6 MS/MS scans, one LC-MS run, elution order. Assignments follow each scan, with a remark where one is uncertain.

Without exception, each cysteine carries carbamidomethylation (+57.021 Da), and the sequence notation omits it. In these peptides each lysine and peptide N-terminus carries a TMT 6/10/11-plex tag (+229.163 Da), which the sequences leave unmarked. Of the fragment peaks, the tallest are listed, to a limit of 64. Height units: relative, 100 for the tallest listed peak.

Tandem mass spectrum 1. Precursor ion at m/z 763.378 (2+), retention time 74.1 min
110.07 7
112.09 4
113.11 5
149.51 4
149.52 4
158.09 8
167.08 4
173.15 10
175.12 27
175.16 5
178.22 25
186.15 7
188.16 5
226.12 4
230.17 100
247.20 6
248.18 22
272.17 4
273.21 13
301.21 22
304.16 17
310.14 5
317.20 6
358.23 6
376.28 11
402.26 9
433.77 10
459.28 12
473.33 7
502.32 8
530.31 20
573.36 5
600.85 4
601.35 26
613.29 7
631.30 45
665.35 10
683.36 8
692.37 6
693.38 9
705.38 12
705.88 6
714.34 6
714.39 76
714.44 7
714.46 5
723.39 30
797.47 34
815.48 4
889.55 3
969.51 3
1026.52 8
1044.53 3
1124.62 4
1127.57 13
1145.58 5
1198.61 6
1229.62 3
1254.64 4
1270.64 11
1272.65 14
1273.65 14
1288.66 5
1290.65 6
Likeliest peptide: ATGAALT(ph)PTEER
Estimated confidence: 95%
Interpreted peaks: 112.09 (imm(R-17)), 158.09 (y1-17), 175.12 (y1), 230.17 (whole tag), 273.21 (a1), 301.21 (b1), 304.16 (y2), 402.26 (b2), 459.28 (b3), 502.32 (a4), 530.31 (b4), 573.36 (a5), 601.35 (b5), 613.29 (y5-18), 631.30 (y5), 714.34 (y6-98), 714.39 (precursor-98^2), 714.44 (b6), 797.47 (b7-98), 969.51 (y9-98), 1026.52 (y10-98), 1124.62 (b10-98), 1127.57 (y11-98)

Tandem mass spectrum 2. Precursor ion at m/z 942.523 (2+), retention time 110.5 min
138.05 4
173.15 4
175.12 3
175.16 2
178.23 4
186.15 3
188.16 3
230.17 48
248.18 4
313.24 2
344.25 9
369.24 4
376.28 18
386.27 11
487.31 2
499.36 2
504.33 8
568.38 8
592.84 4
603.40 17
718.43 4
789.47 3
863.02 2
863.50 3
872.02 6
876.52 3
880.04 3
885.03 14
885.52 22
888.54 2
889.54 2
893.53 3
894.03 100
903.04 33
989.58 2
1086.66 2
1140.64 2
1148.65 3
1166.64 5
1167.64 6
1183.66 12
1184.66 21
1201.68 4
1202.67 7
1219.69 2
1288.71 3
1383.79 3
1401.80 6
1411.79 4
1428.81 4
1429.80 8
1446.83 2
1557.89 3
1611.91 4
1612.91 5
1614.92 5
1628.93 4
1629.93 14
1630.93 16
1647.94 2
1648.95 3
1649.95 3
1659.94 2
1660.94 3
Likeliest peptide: RLS(ph)AGTTVADVQK
Estimated confidence: 75%
Next best: RLSAGT(ph)TVADVQK (confidence 20%)
Interpreted peaks, assuming the first: 230.17 (whole tag), 376.28 (y1), 386.27 (b1), 487.31 (y2-17), 499.36 (b2), 504.33 (y2), 568.38 (b3-98), 603.40 (y3), 718.43 (y4), 789.47 (y5), 888.54 (y6), 889.54 (y6 isotope), 893.53 (precursor-98^2), 989.58 (y7), 1183.66 (b10-98)

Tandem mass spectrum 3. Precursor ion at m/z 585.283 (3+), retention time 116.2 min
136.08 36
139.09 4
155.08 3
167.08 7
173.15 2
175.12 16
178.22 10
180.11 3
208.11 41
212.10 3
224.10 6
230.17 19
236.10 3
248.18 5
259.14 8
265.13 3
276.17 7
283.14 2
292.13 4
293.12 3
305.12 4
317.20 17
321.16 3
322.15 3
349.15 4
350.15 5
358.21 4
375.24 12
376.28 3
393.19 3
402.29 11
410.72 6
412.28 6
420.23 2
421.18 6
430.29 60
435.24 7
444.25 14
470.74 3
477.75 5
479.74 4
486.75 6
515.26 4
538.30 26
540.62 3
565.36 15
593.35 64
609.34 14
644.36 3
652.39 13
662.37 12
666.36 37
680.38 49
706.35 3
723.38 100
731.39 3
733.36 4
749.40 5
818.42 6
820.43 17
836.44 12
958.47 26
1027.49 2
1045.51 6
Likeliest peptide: SLYSSS(ph)PGGAYVTR
Estimated confidence: 80%
Next best: SLYSS(ph)SPGGAYVTR (confidence 15%)
Interpreted peaks, assuming the first: 136.08 (imm(Y)), 155.08 (int PG), 175.12 (y1), 212.10 (int PGG), 230.17 (whole tag), 259.14 (y2-17), 276.17 (y2), 283.14 (int PGGA), 292.13 (int GAY), 317.20 (b1), 349.15 (int GGAY), 358.21 (y3-17), 375.24 (y3), 402.29 (a2), 410.72 (y8^2), 412.28 (b2-18), 430.29 (b2), 538.30 (y4), 565.36 (a3), 593.35 (b3), 609.34 (y5), 652.39 (a4), 662.37 (b4-18), 666.36 (y6), 680.38 (b4), 706.35 (y7-17), 723.38 (y7), 749.40 (b5-18), 820.43 (y8), 836.44 (b6-98)

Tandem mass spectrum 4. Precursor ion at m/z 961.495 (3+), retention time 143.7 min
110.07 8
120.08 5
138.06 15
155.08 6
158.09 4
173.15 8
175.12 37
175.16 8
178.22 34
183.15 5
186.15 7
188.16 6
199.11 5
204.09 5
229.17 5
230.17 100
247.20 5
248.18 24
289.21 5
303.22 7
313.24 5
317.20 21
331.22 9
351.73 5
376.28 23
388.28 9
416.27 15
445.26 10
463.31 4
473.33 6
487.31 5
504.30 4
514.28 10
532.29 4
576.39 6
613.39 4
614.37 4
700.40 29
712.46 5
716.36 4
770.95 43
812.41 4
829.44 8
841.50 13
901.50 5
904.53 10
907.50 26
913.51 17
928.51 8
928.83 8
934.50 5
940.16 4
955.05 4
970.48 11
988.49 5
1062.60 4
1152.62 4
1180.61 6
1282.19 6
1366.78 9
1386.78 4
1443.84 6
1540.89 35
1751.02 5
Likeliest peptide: TNSM(ox)GS(ph)ATGPLPGTKVEPTLVDR
Estimated confidence: 50%
Next best: TNS(ph)M(ox)GSATGPLPGTKVEPTLVDR (confidence 50%)
Interpreted peaks, assuming the first: 158.09 (y1-17), 175.12 (y1), 230.17 (whole tag), 303.22 (a1), 331.22 (b1), 445.26 (b2), 504.30 (a3), 514.28 (b3-18), 532.29 (b3), 613.39 (int PGTK), 700.40 (y6), 712.46 (int PGTKV), 770.95 (y12^2), 812.41 (y7-17), 829.44 (y7), 841.50 (int PGTKVE), 904.53 (y15^2), 928.51 (y8), 928.83 (precursor-98^3), 940.16 (precursor-64^3), 955.05 (y16^2), 1443.84 (y11), 1540.89 (y12), 1751.02 (y14)

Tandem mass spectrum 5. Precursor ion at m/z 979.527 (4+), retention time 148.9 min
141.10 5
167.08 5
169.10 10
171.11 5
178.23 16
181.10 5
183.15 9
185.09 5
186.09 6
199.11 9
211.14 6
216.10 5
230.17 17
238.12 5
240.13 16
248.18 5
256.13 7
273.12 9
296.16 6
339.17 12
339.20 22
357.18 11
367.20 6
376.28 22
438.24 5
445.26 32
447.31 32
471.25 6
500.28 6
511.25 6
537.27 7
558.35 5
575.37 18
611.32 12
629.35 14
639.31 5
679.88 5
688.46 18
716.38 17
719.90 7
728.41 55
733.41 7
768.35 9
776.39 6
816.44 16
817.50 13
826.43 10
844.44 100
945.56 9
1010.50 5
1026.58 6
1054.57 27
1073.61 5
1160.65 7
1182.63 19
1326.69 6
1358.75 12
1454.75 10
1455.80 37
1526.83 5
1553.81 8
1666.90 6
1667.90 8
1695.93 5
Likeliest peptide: SQPSSQPLQSGQVLPSATPTPAAPPTSQQELQAK
Estimated confidence: 99%
Interpreted peaks: 141.10 (int PA-28), 167.08 (int PS-18), 169.10 (int PA), 171.11 (int TP-28), 181.10 (int TP-18), 183.15 (int PL-28), 185.09 (int PS), 186.09 (int GQ), 199.11 (int TP), 211.14 (int PL), 216.10 (int SQ), 230.17 (whole tag), 238.12 (int PSA-18), 240.13 (int PAA), 256.13 (int PSA), 273.12 (int QSG), 296.16 (int PTP), 339.20 (int QPL), 357.18 (int PSAT), 367.20 (int PTPA), 376.28 (y1), 438.24 (int PTPAA), 445.26 (b2), 447.31 (y2), 511.25 (int PPTSQ), 558.35 (y3-17), 575.37 (y3), 611.32 (int PLQSGQ), 629.35 (b4), 639.31 (int PPTSQQ), 679.88 (y10^2), 688.46 (y4), 716.38 (b5), 719.90 (y11-17^2), 728.41 (y11^2), 816.44 (a6), 817.50 (y5), 826.43 (b6-18), 844.44 (b6), 945.56 (y6), 1026.58 (a8), 1054.57 (b8), 1073.61 (y7), 1160.65 (y8), 1182.63 (b9), 1326.69 (b11), 1358.75 (y10), 1454.75 (b12), 1455.80 (y11), 1526.83 (y12), 1553.81 (b13), 1666.90 (b14), 1667.90 (b14 isotope)

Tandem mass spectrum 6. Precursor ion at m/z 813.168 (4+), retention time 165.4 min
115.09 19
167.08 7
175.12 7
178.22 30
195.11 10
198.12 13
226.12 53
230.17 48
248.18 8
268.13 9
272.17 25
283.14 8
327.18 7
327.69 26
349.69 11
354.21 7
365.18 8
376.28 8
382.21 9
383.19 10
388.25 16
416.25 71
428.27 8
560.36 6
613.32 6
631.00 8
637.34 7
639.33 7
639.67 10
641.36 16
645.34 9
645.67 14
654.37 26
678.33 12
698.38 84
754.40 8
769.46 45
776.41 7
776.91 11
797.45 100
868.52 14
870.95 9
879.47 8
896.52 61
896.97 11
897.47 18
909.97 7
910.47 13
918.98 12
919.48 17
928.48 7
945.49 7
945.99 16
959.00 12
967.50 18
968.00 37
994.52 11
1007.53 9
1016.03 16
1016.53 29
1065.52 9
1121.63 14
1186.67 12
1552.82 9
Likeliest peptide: WPQGVVPQPPPSTPATTEITTT(ph)PERPR
Estimated confidence: 45%
Next best: WPQGVVPQPPPSTPAT(ph)TEITTTPERPR (confidence 10%); WPQGVVPQPPPSTPATT(ph)EITTTPERPR (confidence 10%); WPQGVVPQPPPSTPATTEIT(ph)TTPERPR (confidence 10%)
Interpreted peaks, assuming the first: 175.12 (y1), 195.11 (int PP), 198.12 (int PQ-28), 226.12 (int PQ), 230.17 (whole tag), 272.17 (y2), 283.14 (int PQG), 327.69 (y5^2), 382.21 (int PQGV), 383.19 (int PPST), 388.25 (a1), 416.25 (b1), 428.27 (y3), 613.32 (int PATTEI), 637.34 (y5-17), 641.36 (b3), 654.37 (y5), 698.38 (b4), 769.46 (a5), 776.41 (y14-98^2), 776.91 (y14-98^2 isotope), 797.45 (b5), 868.52 (a6), 896.52 (b6), 918.98 (y17-98^2), 919.48 (y17-98^2 isotope), 967.50 (y18-98^2), 968.00 (y18-98^2 isotope), 1016.03 (y19-98^2), 1016.53 (y19-98^2 isotope), 1121.63 (b8)

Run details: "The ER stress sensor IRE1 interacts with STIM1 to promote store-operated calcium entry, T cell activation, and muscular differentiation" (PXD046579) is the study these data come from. Organism: Mus musculus. Protease used: trypsin. Instrument used: Orbitrap Fusion Lumos. Fragmentation used: HCD.